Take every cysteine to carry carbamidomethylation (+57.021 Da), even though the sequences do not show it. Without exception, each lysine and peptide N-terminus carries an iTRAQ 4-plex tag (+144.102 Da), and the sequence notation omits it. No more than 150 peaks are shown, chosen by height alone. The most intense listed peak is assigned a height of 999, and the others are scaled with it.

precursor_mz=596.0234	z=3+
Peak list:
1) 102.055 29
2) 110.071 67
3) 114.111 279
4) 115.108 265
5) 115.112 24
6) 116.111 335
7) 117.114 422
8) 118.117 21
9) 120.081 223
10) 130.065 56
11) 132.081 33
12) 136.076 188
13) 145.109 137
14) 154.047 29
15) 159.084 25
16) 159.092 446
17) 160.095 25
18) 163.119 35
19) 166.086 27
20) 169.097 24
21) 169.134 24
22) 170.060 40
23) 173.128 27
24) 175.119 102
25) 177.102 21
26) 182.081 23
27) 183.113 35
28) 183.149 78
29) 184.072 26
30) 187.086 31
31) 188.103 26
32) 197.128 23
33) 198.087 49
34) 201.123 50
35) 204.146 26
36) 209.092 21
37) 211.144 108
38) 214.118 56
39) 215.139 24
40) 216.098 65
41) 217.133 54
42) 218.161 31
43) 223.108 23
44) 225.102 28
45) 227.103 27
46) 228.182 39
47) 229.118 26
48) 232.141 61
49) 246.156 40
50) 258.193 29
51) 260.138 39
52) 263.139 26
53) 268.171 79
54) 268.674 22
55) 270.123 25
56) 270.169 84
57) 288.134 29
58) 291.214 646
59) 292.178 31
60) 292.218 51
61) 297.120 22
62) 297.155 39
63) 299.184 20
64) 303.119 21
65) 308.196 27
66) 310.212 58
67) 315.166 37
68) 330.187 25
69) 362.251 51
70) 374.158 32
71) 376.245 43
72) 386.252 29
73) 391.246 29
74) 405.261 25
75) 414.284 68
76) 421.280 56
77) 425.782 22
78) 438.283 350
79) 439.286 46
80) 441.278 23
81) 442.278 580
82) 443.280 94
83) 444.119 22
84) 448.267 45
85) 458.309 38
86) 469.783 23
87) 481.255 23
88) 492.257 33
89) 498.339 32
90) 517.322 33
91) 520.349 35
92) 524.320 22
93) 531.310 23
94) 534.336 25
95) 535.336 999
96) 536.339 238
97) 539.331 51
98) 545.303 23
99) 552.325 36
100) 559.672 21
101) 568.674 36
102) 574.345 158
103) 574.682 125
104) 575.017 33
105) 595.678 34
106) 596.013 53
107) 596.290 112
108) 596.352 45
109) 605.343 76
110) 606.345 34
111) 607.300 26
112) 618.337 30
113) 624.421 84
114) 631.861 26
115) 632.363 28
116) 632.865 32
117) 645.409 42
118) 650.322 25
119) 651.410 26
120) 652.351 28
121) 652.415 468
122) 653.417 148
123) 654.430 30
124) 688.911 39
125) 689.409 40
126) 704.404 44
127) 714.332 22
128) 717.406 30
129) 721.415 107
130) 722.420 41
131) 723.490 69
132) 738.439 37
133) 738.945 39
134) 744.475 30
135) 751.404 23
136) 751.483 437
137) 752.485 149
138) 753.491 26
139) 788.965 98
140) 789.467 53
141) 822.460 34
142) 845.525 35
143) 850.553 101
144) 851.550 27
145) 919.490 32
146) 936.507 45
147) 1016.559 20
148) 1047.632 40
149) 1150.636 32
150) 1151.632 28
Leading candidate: SPLPLVVNTWPFK
ID confidence: 99%
Mods: only the fixed ones
Calculated monoisotopic mass: 1785.0433 Da
Explained intensity: 68%
Cleavages seen: 11 of 12
From protein: N(4)-(beta-N-acetylglucosaminyl)-L-asparaginase (Aga, Q64191)
Residues: 25-37
Protein's organism: Mus musculus
Order not fixed by the main ion series: P2-L3
Identified fragments:
535.336 → y3+
291.214 → y1+
442.278 → b3+
652.415 → b5+
159.092 → immonium W
751.483 → b6+
117.114 → reporter ion
438.283 → y2+
116.111 → reporter ion
114.111 → reporter ion
115.108 → reporter ion
536.339 → y3+ iso1
120.081 → immonium F
752.485 → b6+ iso1
653.417 → b5+ iso1
145.109 → tag ion
211.144 → internal PL
721.415 → y4+
850.553 → b7+
443.280 → b3+ iso1
624.421 → a5+
268.171 → y3++
183.149 → internal PL-CO
723.490 → a6+
414.284 → a3+
216.098 → internal NT
232.141 → b1+
310.212 → internal PLV
421.280 → internal PLPL
214.118 → internal VN
292.218 → y1+ iso1
539.331 → b4+
198.087 → internal NT-H2O
439.286 → y2+ iso1
936.507 → y6+
722.420 → y4+ iso1
1047.632 → b9-H2O+
260.138 → internal TW-CO
297.155 → internal VNT-H2O
315.166 → internal VNT
520.349 → internal PLPLV
822.460 → y5+
517.322 → y3-H2O+
288.134 → internal TW
308.196 → internal PLP
851.550 → b7+ iso1
188.103 → internal NT-CO
204.146 → a1+
753.491 → b6+ iso2
270.123 → internal TW-H2O
160.095 → immonium W iso1
115.112 → reporter ion
268.674 → y3++ iso1
118.117 → reporter ion iso1

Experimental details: Sample: Mus musculus. Sample details: material: sperm; itraq mix: Cmtm4 knockout and wild type. The protease here was trypsin. Analysis was carried out on Q Exactive.